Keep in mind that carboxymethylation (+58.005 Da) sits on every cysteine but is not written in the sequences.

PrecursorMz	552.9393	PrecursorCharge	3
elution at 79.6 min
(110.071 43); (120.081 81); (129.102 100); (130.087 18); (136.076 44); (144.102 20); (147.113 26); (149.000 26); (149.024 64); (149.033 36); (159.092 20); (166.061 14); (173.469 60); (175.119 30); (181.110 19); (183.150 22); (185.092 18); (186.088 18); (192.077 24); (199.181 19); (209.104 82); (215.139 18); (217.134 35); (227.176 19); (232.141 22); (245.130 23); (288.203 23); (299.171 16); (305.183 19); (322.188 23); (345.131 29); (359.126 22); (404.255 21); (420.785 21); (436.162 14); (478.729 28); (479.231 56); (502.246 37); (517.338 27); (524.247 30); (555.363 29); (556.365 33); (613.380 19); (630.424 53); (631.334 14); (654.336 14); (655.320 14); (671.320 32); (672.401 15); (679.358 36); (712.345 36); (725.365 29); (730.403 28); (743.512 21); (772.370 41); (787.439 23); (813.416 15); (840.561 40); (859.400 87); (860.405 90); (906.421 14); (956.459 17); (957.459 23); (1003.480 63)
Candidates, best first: {"AHLGQFPGHNEFFR": "very likely"}
Share of listed intensity explained: 23%
From protein: Cdc42 effector protein 3 (CDC42EP3, Q9UKI2)
Position in protein: 73-86
Observed mass: 1655.796 Da
Stretches of unproven order: A1-H2, G4-F6, G8-H9, N10-F13
Identified fragments: 110.071: H immonium | 120.081: F immonium | 175.119: y1 | 181.110: a2 | 209.104: b2 | 245.130: b5-H2O++ | 299.171: internal LGQ | 322.188: b3 | 502.246: y8++ | 654.336: b6 | 712.345: y5 | 906.421: y7 | 1003.480: y8
Probably co-isolated: FPSTFYEGR (2+, m/z 552.26): 232.141: y2 | 524.247: y4 | 671.320: y5 | 772.370: y6 | 859.400: y7

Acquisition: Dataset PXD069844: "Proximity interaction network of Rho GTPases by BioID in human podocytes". The specimen is from Homo sapiens. Experimental condition: material: immortalized podocytes, streptavidin pulldown; treatment: BioID bait Rac1; genotype: nucleotide-free mutant. The sample was digested using trypsin. Note that the instrument was Orbitrap Fusion.